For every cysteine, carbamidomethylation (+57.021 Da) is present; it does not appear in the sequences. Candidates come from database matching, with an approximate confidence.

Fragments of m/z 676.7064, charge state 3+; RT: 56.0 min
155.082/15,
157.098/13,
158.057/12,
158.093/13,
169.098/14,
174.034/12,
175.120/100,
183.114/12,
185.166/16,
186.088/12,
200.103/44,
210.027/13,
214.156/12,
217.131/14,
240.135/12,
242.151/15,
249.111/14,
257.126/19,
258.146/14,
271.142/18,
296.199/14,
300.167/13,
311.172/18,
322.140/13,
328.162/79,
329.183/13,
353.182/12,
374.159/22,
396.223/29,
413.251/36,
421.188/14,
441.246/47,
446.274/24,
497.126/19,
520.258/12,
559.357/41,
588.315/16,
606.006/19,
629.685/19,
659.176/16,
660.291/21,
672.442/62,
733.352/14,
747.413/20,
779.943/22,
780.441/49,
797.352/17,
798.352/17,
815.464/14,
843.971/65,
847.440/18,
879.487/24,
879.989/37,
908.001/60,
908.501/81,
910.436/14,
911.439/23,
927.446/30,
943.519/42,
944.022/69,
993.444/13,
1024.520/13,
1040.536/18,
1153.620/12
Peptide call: AAAGAGAGKVMDRAEILASIR
Conf.: 0.99
Molecular formula: C85H150N28O27S
Monoisotopic mass: 2027.0946 Da
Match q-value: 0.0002
Order taken from the database: G8-E15, A18-I20
Interpreted peaks: 175.120 y1 | 446.274 y4 | 559.357 y5 | 672.442 y6 | 779.943 y14++ | 815.464 y15++ | 843.971 y16++ | 879.487 y17++ | 908.001 y18++ | 943.519 y19++ | 271.142 b4 | 158.093 y1-NH3 | 186.088 internal GAG | 200.103 internal AAG | 257.126 internal AGAG | 879.989 y17++ M+1 | 908.501 y18++ M+1 | 944.022 y19++ M+1

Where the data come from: The specimen is from Chlamydomonas reinhardtii. Protein cleavage by trypsin. The spectra were recorded on Orbitrap Exploris 480.